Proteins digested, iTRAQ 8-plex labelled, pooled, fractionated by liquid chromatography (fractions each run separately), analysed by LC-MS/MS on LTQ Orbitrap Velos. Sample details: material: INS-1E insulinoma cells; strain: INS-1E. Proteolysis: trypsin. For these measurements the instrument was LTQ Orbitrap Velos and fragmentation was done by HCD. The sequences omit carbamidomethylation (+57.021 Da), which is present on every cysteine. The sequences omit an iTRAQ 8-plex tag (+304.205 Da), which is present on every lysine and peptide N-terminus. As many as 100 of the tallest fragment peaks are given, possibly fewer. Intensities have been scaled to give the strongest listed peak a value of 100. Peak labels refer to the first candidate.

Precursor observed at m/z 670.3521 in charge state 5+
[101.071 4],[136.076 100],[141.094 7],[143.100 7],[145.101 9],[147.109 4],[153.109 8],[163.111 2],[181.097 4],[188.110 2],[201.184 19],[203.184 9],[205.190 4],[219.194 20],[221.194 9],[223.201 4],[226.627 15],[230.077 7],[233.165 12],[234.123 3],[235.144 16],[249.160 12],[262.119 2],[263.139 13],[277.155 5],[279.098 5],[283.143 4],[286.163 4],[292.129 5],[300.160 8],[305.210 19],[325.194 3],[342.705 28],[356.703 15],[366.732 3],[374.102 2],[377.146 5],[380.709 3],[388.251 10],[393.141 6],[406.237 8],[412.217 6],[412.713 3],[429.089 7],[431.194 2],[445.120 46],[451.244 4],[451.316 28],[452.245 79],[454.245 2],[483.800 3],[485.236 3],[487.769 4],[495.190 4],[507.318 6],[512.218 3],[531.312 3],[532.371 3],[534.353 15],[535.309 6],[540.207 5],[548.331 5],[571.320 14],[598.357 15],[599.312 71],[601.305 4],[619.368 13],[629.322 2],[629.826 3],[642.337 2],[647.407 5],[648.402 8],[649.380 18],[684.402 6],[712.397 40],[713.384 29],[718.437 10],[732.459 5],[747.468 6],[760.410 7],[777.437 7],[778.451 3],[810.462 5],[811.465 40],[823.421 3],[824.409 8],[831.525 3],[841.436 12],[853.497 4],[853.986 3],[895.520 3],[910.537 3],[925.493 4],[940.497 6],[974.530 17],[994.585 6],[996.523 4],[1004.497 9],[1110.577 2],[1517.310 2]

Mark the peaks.
- 101.071: Imm-Q
- 136.076: Imm-Y
- 230.077: int. DN
- 234.123: int. NF-CO
- 235.144: int. VY-CO
- 249.160: int. YL-CO
- 262.119: int. NF
- 263.139: int. VY
- 277.155: int. YL
- 279.098: int. YD
- 292.129: int. YQ
- 305.210: intact tag
- 377.146: int. DNF
- 393.141: int. YDN
- 412.217: y4-H2O++
- 412.713: y4-NH3++
- 451.316: y1
- 452.245: b1
- 532.371: int. KV
- 534.353: y2-CH4SO
- 535.309: b2-CH4SO
- 540.207: int. YDNF
- 548.331: int. DK
- 571.320: a2
- 598.357: y2
- 599.312: b2
- 619.368: int. ADK
- 647.407: int. DKV
- 648.402: b3-CH4SO
- 649.380: y3-CH4SO
- 684.402: a3
- 712.397: b3
- 713.384: y3
- 718.437: int. ADKV
- 732.459: int. LADK
- 747.468: b4-CH4SO
- 777.437: y4-CH4SO
- 778.451: y4-CH4SO isotope
- 810.462: int. DKVY
- 811.465: b4
- 823.421: y4-H2O
- 824.409: y4-NH3
- 841.436: y4
- 853.497: b9++
- 853.986: b9++ isotope
- 910.537: b5-CH4SO
- 940.497: y5-CH4SO
- 974.530: b5
- 1004.497: y5

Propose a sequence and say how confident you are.
M(+15.99)FIVYLADKVYDNFYQDM(+15.99)K
Match probability: 99%
Other possibilities: none found

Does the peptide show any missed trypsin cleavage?
1: after K9.

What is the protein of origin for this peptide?
Coxsackie virus and adenovirus receptor-like 1 (Cxadrl1, G3V9H2, Rattus norvegicus), residues 321 to 339.